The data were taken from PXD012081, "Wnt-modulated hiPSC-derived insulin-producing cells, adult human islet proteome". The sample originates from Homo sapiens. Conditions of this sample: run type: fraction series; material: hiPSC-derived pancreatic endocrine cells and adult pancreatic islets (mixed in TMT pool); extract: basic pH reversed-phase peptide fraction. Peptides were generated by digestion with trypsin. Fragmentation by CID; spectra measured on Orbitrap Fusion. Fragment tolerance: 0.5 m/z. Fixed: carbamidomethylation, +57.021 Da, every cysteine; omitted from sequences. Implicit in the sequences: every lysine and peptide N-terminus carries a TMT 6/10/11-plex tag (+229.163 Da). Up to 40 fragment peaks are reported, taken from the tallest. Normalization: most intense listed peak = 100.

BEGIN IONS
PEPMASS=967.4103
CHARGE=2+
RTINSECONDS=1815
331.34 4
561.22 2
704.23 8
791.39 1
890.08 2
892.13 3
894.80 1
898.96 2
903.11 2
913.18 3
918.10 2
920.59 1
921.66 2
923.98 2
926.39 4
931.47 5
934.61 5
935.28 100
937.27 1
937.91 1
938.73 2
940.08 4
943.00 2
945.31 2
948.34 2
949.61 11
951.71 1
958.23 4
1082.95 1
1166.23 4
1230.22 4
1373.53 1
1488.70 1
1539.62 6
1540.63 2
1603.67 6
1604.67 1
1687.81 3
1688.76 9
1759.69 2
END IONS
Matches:
* ACGADSYEM[Oxidation]EEDGVR	fairly confident, 90%
PTMs: oxidation on M9; Calculated mass: 1932.8032 Da; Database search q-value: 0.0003; From protein: Epidermal growth factor receptor (EGFR, P00533); Position in protein: 310-324; Organism: Homo sapiens; Neutral mass: 1932.806 Da; Order not shown by the fragments: A1-D12, G13-V14
Peak identities: y3 (331.34) | a7 (926.39) | parent-H2O++ (958.23) | b12 (1603.67) | b12 M+1 (1604.67) | b14 (1759.69)